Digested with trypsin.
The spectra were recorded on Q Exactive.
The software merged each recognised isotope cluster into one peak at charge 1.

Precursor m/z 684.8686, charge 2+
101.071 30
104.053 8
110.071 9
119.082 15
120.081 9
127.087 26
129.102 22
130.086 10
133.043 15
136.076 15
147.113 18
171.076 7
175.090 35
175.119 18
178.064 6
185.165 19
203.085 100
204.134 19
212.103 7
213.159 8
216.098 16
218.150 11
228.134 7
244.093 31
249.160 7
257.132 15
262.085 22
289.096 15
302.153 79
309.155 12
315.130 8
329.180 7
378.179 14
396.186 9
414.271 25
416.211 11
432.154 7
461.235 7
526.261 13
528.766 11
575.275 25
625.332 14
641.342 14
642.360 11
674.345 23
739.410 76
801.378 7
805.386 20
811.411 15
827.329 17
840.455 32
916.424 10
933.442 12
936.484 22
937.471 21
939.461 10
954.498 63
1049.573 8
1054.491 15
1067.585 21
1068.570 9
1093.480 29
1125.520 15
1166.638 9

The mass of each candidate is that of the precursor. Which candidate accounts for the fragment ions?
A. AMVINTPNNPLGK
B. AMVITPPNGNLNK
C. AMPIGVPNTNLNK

Answer: A, AMVINTPNNPLGK. Ion matches (b and y): 10 for A, 6 for B and 3 for C.

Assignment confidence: almost certain
Fragment assignments: y1+ = 147.113 | y2+ = 204.134 | y4+ = 414.271 | y6+ = 642.360 | y7+ = 739.410 | y8+ = 840.455 | y9+ = 954.498 | y10+ = 1067.585 | b2+ = 203.085 | b3+ = 302.153 | y1-H2O+ = 129.102 | y1-NH3+ = 130.086 | y6-NH3+ = 625.332 | y9-H2O+ = 936.484 | y10-H2O+ = 1049.573 | a2+ = 175.090 | VI-CO internal = 185.165 | PN internal = 212.103 | VI internal = 213.159 | NT internal = 216.098 | IN internal = 228.134 | INT internal = 329.180 | Imm-M = 104.053